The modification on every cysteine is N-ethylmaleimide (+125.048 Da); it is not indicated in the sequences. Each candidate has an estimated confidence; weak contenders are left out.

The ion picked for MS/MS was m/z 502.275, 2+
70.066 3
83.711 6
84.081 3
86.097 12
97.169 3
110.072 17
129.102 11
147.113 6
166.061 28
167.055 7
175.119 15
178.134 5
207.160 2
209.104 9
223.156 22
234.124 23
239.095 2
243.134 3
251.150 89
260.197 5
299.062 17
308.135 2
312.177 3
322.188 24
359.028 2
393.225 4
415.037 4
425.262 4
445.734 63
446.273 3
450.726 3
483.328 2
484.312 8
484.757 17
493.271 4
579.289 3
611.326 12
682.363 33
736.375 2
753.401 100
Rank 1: LHAAGEIHR
ID confidence: 0.99
Modifications: none
Elemental formula: C43H70N16O12
Share of listed intensity explained: 72%
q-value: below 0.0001
Protein: Karst, isoform E (kst, A8JNJ6)
Species: Drosophila melanogaster
Order not shown by the fragments: G5-E6
Assigned peaks: y7+ = 753.401 | b2+ = 251.150 | y8++ = 445.734 | y6+ = 682.363 | b3+ = 322.188 | a2+ = 223.156 | immonium H = 110.072 | y1+ = 175.119 | y5+ = 611.326 | immonium L/I = 86.097 | int. HA = 209.104 | y3+ = 425.262 | b4+ = 393.225 | parent-H2O++ = 493.271 | int. EI = 243.134 | y2+ = 312.177 | b6+ = 579.289 | y7-NH3+ = 736.375

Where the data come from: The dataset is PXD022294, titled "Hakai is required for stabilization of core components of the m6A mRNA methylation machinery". Sample origin: Drosophila melanogaster. Conditions of this sample: strain: S2R+; material: cells; genotype: control knockdown (lacZ dsRNA). The digesting enzyme was trypsin. Fragmentation: HCD; instrument: Q Exactive Plus.